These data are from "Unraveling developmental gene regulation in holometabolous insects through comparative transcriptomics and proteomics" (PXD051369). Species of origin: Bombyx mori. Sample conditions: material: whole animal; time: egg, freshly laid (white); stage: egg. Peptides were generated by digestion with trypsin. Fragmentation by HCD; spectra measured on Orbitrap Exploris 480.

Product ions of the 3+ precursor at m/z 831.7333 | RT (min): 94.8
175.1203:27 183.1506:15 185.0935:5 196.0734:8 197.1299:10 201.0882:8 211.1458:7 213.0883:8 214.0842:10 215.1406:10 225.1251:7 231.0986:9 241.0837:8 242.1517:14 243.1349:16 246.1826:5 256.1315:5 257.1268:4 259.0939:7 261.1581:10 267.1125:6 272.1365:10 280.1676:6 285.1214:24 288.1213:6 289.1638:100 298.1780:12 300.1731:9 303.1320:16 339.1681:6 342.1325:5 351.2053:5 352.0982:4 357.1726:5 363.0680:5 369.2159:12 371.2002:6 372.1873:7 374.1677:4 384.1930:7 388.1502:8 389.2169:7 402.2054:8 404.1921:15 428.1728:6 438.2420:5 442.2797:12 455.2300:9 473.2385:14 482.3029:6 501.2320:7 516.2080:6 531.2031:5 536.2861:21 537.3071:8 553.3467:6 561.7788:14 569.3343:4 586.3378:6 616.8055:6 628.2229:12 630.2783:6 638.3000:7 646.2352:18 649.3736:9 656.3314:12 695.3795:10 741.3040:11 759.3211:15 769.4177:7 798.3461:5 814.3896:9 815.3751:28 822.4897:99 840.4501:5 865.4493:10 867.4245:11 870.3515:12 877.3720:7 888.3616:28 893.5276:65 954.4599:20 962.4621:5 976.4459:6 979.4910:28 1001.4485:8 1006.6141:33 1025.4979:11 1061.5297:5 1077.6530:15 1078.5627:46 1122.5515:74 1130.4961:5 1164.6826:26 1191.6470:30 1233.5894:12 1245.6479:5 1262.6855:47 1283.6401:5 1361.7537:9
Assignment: [Acetyl]-SESGQDLEIEIQPASGDSAYQVK
How sure: fairly high, 85%
Alternative assignments: nothing close
PTMs: acetylation on the N-terminus
Elemental formula: C105H165N27O43
Intensity explained: 24%
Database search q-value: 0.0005
Order not fixed by the main ion series: S1-E2, S3-Q5, I11-Q12, G16-D17, S18-A19, Y20-Q21, V22-K23
Peak annotations: 246.1826 y2; 537.3071 y4; 695.3795 y6; 867.4245 y8; 954.4599 y9; 1025.4979 y10; 1122.5515 y11; 561.7788 y11^2; 259.0939 b2; 531.2031 b5; 646.2352 b6; 759.3211 b7; 888.3616 b8; 1001.4485 b9; 1130.4961 b10; 1233.5894 y12-17; 616.8055 y12-18^2; 241.0837 b2-18; 628.2229 b6-18; 741.3040 b7-18; 870.3515 b8-18; 231.0986 a2; 256.1315 PAS internal; 384.1930 QPAS internal; 388.1502 SGQD internal